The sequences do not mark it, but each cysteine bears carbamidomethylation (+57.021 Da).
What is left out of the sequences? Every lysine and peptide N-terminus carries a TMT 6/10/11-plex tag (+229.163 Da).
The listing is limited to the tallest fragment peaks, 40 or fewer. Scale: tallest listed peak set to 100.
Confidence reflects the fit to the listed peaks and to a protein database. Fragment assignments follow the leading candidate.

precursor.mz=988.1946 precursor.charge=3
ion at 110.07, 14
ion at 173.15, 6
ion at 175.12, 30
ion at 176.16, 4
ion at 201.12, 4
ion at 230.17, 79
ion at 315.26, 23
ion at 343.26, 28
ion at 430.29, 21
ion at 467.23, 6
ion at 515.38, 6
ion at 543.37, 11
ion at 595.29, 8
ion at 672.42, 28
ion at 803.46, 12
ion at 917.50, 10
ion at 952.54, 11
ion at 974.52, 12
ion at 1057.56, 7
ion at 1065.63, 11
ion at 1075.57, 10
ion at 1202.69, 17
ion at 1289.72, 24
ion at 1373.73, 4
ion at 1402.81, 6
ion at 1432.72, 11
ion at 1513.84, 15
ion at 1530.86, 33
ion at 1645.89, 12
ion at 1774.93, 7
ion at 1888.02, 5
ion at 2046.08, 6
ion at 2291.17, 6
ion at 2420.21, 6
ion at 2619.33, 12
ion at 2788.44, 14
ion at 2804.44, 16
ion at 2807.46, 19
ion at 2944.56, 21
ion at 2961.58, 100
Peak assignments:
* 175.12 = y_1 +R
* 467.23 = y_3 +YE
* 595.29 = y_4 +Q
* 952.54 = y_5 +K
* 1065.63 = y_6 +L
* 1202.69 = y_7 +H
* 1289.72 = y_8 +S
* 1402.81 = y_9 +L
* 1530.86 = y_10 +Q
* 1645.89 = y_11 +D
* 1774.93 = y_12 +E
* 1888.02 = y_13 +L
* 2046.08 = y_15 +GT
* 2291.17 = y_17 +MN
* 2420.21 = y_18 +E
* 343.26 = b_1 +I
* 430.29 = b_2 +S
* 543.37 = b_3 +I
* 672.42 = b_4 +E
* 803.46 = b_5 +M
* 917.50 = b_6 +N
* 974.52 = b_7 +G
* 1075.57 = b_8 +T
* 1432.72 = b_11 +LED
* 1513.84 = y_10-17
* 1057.56 = b_8-18
* 315.26 = a_1
* 515.38 = a_3
* 201.12 = internal SI
* 110.07 = H immonium
* 230.17 = cleaved tag
Peptide call: ISIEMNGTLEDQLSHLKQYER
Confidence: almost certain, 99%
PTMs: only the fixed ones
Elemental formula: C123[13C]8H214N32[15N]2O41S
Monoisotopic mass: 2961.5636 Da
Bonds covered: 19 of 20
Protein: Alpha-actinin-4 (ACTN4, O43707)
Location: 675-695
Protein's organism: Homo sapiens
Measured neutral mass: 2961.562 Da

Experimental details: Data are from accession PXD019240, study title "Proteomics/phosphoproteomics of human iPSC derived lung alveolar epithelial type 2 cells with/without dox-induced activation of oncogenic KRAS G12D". Sampled organism(s): Homo sapiens. Conditions of this sample: strain: iPSC line with NKX2-1 GFP and SFTPC tdTomato reporters; material: iPSC-derived alveolar epithelial type 2 cells; genotype: doxycycline-inducible KRAS G12D in AAVS1; extract: whole proteome; tmt mix: doxycycline vs vehicle. The digestion used trypsin. What were the spectra measured on? Q Exactive HF-X. Fragments with a clear isotope pattern were recalculated as singly charged ions.